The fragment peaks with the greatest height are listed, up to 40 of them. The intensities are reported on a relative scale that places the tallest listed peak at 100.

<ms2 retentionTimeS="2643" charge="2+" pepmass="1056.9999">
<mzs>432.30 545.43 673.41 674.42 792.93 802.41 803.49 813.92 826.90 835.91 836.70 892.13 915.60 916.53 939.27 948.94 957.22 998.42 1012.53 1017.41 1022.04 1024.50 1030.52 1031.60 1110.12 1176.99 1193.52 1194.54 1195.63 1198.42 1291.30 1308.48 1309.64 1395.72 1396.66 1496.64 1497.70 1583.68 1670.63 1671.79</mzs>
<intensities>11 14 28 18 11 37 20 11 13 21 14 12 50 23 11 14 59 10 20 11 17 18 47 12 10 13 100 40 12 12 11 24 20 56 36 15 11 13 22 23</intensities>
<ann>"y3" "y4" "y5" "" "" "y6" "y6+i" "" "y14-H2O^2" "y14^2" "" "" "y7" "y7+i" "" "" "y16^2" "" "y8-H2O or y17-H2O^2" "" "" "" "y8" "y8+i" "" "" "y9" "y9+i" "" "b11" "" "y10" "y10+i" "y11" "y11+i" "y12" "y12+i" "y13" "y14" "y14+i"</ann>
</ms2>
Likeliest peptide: AEIESSTSDYDIEKLQER
How sure: 0.99
Not ruled out: n/a
Modifications: none
Molecular formula: C88H141N23O37
Error: -0.3 ppm
Matched intensity: 79%
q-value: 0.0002
Order taken from the database: A1-E2, I3-E4, Q16-R18

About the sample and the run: Enzyme: trypsin. The instrument in this experiment was LTQ Orbitrap XL ETD. Low-resolution MS/MS; allow 0.5 m/z on fragment masses.